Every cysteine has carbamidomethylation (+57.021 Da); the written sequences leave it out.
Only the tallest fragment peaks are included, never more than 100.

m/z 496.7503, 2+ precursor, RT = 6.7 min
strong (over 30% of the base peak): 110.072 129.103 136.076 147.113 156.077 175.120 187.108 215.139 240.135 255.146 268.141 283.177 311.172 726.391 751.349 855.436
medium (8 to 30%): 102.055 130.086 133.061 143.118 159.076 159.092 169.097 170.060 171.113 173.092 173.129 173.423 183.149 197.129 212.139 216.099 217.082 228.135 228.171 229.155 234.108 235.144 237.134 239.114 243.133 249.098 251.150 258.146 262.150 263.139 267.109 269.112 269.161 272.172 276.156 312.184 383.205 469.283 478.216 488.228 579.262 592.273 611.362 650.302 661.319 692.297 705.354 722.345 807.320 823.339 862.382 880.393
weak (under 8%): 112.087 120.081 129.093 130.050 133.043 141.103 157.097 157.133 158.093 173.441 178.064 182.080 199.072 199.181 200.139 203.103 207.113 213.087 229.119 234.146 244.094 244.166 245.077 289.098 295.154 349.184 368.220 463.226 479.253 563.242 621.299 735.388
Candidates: {"HEDSLVHR": "fairly high"}
PTMs: none
Formula: C41H65N15O14
Error: +2.5 ppm
Share of listed intensity explained: 16%
Bond coverage: 4 of 7
Neutral mass: 991.486 Da
Fragment annotation:
| m/z | ion |
|---|---|
| 175.120 | y1 |
| 611.362 | y5 |
| 726.391 | y6 |
| 855.436 | y7 |
| 267.109 | b2 |
| 158.093 | y1-NH3 |
| 295.154 | y2-NH3 |
| 249.098 | b2-H2O |
| 239.114 | a2 |
| 102.055 | immonium E |
| 110.072 | immonium H |
| 112.087 | immonium R-NH3 |

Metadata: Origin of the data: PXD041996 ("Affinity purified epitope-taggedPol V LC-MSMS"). Sample organism: Arabidopsis thaliana. The sample: strain: T87 cell line; material: cultured cells; genotype: stably expressing 3xFLAG-10xHis-NRPE1 and GFP; extract: anti-FLAG affinity purified Pol V complex; medium: JPL3 medium. Protease for the digest: trypsin. For these measurements the instrument was Q Exactive and fragmentation was done by HCD.